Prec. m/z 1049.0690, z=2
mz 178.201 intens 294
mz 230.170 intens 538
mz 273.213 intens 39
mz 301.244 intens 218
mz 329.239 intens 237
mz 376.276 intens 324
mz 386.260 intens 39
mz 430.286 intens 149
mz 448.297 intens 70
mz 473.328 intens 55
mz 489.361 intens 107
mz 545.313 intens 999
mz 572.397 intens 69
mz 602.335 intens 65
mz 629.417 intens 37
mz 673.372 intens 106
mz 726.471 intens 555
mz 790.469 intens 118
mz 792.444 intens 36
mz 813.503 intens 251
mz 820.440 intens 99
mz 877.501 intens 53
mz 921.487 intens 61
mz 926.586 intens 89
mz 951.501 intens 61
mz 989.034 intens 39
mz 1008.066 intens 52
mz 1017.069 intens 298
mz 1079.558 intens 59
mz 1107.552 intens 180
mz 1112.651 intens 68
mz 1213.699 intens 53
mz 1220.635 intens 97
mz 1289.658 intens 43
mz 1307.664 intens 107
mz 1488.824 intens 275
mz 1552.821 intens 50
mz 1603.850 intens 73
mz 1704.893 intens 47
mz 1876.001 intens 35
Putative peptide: (tmt)-VTN(deam)GAFTGEISPGM(ox)IK(tmt) [75%]; or (tmt)-VTN(deam)GAFTGEISP(ox)GMIK(tmt) [25%]
Positional isomers that this scan does not fully resolve.
Taxon: Mus musculus
Assignments (best match):
* 230.170 = whole tag
* 301.244 = a1
* 329.239 = b1
* 376.276 = y1
* 430.286 = b2
* 489.361 = y2
* 545.313 = b3
* 572.397 = y3-64
* 602.335 = b4
* 629.417 = y4-64
* 673.372 = b5
* 726.471 = y5-64
* 790.469 = y5
* 792.444 = a6
* 813.503 = y6-64
* 820.440 = b6
* 877.501 = y6
* 921.487 = b7
* 926.586 = y7-64
* 1017.069 = prec-64^2
* 1079.558 = a9
* 1107.552 = b9
* 1112.651 = y9-64
* 1213.699 = y10-64
* 1220.635 = b10
* 1289.658 = b11-18
* 1307.664 = b11
* 1488.824 = y13-64
* 1552.821 = y13
* 1603.850 = y14-64
* 1704.893 = y15-64

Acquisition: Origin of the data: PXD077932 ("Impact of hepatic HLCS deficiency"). Sampled organism(s): Mus musculus. Cleavage enzyme: trypsin. The fragmentation method was HCD, and the measurements were made on Orbitrap Fusion Lumos.